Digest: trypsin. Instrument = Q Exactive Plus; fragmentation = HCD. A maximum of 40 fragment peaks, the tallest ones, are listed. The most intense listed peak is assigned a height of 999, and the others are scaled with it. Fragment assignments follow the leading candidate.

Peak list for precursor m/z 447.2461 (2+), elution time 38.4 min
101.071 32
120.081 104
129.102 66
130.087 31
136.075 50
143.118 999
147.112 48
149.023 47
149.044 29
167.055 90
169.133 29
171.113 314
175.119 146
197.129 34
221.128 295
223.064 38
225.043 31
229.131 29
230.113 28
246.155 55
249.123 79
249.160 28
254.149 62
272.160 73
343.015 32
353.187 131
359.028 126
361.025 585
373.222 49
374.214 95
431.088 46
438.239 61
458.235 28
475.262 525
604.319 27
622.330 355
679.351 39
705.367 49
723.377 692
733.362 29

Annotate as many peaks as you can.
a(2): 143.118
y(6): 723.377
y(4): 475.262
y(5): 622.330
b(2): 171.113
int(TF-28): 221.128
y(1): 175.119
y(6)-18^2: 353.187
imm F: 120.081
y(3): 374.214
int(TF): 249.123
b(3): 272.160
b(3)-18: 254.149
precursor-18^2: 438.239
y(2): 246.155
y(6)-18: 705.367
imm Q: 101.071
y(2)-17: 229.131
y(4)-17: 458.235
int(TQ): 230.113
y(5)-18: 604.319

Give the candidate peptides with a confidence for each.
GITFTQAR - almost certain

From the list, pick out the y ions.
y1, y2, y3, y4, y5 and y6.

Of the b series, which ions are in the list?
b2 and b3.

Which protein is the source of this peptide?
phenylalanine--tRNA ligase (AXG93_3340s1210, A0A176VSH9), residues 178 to 185.